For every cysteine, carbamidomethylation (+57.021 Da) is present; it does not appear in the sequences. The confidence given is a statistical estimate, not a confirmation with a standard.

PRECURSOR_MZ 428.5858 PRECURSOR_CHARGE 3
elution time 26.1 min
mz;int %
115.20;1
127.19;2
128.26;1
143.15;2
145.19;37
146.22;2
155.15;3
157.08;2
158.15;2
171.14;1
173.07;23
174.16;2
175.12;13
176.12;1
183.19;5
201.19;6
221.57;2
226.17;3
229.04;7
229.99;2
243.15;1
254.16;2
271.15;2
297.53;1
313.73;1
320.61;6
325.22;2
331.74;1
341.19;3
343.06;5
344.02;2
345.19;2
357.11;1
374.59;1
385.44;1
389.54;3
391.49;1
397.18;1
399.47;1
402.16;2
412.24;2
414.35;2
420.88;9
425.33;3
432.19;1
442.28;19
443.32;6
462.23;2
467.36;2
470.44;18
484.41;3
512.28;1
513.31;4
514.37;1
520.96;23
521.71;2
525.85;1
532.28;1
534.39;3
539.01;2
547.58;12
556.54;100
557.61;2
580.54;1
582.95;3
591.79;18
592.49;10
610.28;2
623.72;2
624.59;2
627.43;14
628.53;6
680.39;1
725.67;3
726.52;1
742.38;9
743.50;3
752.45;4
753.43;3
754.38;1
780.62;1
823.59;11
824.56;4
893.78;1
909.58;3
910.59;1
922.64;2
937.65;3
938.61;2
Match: TAATVAERPVLR
Confidence in the match: 99%
Explained intensity: 55%; Backbone bonds with an ion: 7 of 11; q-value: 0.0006; From protein: Uroporphyrinogen decarboxylase (hemE, B7KUD0); Species: Methylorubrum extorquens; Observed mass: 1282.736 Da; Order not fixed by the main ion series: A6-R8, P9-L11
Matched peaks:
145.19	a2
155.15	b2-H2O
157.08	y1-H2O
173.07	b2
175.12	y1
226.17	b3-H2O
420.88	y7²⁺
470.44	y8²⁺
484.41	y4
520.96	y9²⁺
547.58	y10-H2O²⁺
556.54	y10²⁺
591.79	y11²⁺
752.45	y6-NH3

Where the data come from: Sample source (organism): Methylorubrum extorquens PA1. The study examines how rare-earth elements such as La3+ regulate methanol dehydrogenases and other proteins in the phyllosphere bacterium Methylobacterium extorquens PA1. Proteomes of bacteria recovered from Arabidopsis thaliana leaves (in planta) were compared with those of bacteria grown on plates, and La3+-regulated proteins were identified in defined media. Sample details: strain: PA1; material: bacterial cells. Digestion protease: trypsin. The peptide ions were fragmented by HCD; the mass spectrometer was Orbitrap Fusion. Expect fragment mass errors of up to 0.5 m/z.